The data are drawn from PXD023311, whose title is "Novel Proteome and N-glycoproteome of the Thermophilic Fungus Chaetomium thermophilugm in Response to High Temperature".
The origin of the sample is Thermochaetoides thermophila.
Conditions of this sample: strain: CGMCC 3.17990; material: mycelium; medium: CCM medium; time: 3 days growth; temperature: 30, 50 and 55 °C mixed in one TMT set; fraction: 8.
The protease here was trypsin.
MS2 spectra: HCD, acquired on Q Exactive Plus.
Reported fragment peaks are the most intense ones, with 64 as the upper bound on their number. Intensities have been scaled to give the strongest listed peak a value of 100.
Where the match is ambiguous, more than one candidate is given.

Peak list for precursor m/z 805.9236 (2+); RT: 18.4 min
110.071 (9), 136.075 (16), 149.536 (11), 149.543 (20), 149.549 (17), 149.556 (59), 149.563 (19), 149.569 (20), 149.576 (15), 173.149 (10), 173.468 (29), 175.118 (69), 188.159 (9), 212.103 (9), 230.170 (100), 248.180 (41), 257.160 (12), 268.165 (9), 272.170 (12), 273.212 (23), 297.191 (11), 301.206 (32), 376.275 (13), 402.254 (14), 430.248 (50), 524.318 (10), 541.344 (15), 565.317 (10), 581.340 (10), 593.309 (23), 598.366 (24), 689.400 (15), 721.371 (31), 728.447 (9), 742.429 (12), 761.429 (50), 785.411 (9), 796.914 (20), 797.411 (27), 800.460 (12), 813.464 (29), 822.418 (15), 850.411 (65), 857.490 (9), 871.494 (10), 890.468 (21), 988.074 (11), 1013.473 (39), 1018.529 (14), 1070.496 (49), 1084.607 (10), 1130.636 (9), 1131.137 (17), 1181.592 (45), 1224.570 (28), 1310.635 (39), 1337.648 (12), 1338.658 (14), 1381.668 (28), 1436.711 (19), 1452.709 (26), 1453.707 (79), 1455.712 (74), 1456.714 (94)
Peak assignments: {"175.118": "y1 +R", "541.344": "y5", "598.366": "y6 +G", "761.429": "y7 +Y", "890.468": "y8 +E", "1018.529": "y9 +Q", "1181.592": "y10 +Y", "1310.635": "y11 +E", "301.206": "b1 +[TMT6plex]-A", "430.248": "b2 +E", "593.309": "b3 +Y", "721.371": "b4 +Q", "850.411": "b5 +E", "1013.473": "b6 +Y", "1070.496": "b7 +G", "1224.570": "b9 +PG", "1337.648": "b10 +I", "1436.711": "b11 +V", "257.160": "y2-NH3", "524.318": "y5-NH3", "581.340": "y6-NH3", "273.212": "a1", "402.254": "a2", "565.317": "a3", "822.418": "a5", "796.914": "p-H2O^2", "797.411": "p-NH3^2", "212.103": "int GPG", "268.165": "int PGI", "136.075": "Imm-Y", "230.170": "tag ion", "1338.658": "b10+i"}
Peptide: [TMT6plex]-AEYQEYGPGIVR
Estimated probability: 0.99
Close rivals: none
Precursor mass error: +1.4 ppm | Source protein: Actin-related protein 3 (CTHT_0004610, G0RXX3) | Protein's organism: Chaetomium thermophilum | Measured neutral mass: 1609.833 Da | Residues the ladder does not order: P8-G9